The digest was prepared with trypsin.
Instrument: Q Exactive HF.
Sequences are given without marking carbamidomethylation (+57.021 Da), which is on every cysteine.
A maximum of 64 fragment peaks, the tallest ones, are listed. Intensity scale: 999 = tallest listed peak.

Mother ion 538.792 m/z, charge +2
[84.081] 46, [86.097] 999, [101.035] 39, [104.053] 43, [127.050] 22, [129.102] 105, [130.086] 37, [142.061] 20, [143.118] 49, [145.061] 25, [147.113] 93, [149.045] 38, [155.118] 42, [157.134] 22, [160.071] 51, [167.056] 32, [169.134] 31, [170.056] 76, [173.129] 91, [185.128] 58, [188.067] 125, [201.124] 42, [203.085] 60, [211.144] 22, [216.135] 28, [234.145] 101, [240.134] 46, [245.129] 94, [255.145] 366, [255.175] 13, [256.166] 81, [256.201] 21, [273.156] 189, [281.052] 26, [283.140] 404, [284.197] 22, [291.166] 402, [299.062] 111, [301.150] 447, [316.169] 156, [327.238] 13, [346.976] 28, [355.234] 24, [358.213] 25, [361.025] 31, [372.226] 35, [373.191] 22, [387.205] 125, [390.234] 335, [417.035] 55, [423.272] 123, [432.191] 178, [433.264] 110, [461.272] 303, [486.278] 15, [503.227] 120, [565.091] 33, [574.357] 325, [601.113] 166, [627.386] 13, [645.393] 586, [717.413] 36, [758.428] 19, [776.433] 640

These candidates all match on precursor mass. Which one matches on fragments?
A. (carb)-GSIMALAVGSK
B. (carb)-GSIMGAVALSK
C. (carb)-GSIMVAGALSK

A, peptide (carb)-GSIMALAVGSK. Series b and y, matched ions: 13 for A, 8 for B and 8 for C.

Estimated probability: 90%
Interpreted peaks: imm K-NH3 at 84.08 | imm L/I at 86.10 | b1 at 101.04 | imm M at 104.05 | int(GS-H2O) at 127.05 | y1-H2O at 129.10 | y1-NH3 at 130.09 | int(GS) at 145.06 | y1 at 147.11 | int(AL-CO) at 157.13 | a2 at 160.07 | b2-H2O at 170.06 | int(SI-CO) at 173.13 | int(AL) at 185.13 | b2 at 188.07 | int(SI) at 201.12 | int(MA) at 203.09 | y2-H2O at 216.14 | y2 at 234.15 | int(ALA) at 256.17 | a3 at 273.16 | b3-H2O at 283.14 | int(LAV) at 284.20 | y3 at 291.17 | b3 at 301.15 | int(IMA) at 316.17 | int(ALAV) at 355.23 | y4-H2O at 372.23 | int(MALA) at 387.21 | y4 at 390.23 | b4 at 432.19 | y5 at 461.27 | b5 at 503.23 | y6 at 574.36 | y7-H2O at 627.39 | y7 at 645.39 | y8-H2O at 758.43 | y8 at 776.43